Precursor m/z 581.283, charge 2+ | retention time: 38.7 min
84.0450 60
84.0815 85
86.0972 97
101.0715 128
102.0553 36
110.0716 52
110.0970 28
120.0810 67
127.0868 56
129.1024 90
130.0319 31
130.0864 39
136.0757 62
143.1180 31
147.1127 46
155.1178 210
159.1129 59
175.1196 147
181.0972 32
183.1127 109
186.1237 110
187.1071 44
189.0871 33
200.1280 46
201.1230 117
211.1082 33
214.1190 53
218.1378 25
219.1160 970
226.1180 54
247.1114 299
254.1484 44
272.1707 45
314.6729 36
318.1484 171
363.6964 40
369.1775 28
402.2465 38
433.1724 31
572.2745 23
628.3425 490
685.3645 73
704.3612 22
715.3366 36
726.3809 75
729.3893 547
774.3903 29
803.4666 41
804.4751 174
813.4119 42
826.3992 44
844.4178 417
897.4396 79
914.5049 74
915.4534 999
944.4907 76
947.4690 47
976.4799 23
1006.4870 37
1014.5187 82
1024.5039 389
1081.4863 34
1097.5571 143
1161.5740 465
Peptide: M(ox)VADTPENLR (0.99)
Calculated mass: 1160.5496 Da
Bond coverage: 7 of 9
Protein: LIM and SH3 domain protein 1 (LASP1, Q14847)
Protein positions: 64-73
Residues the ladder does not order: P6-E7, N8-L9
Identified fragments:
- imm. E-H2O, 84.0450
- imm. L/I, 86.0972
- imm. E, 102.0553
- y1, 175.1196
- b2-CH4SO, 183.1127
- a2, 219.1160
- b2, 247.1114
- b3-CH4SO, 254.1484
- y5²⁺, 314.6729
- b3, 318.1484
- b4-CH4SO, 369.1775
- y3, 402.2465
- b4, 433.1724
- parent-H2O²⁺, 572.2745
- y5, 628.3425
- y6, 729.3893
- y7-H2O, 826.3992
- y7, 844.4178
- y8-H2O, 897.4396
- y8, 915.4534
- y9, 1014.5187

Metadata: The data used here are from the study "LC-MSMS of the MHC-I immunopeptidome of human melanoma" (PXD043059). Sampled organism(s): Homo sapiens. Sample conditions: extract: MHC class I immunoprecipitated peptides. The peptides were not produced by a protease digestion step. The spectra were recorded on orbitrap.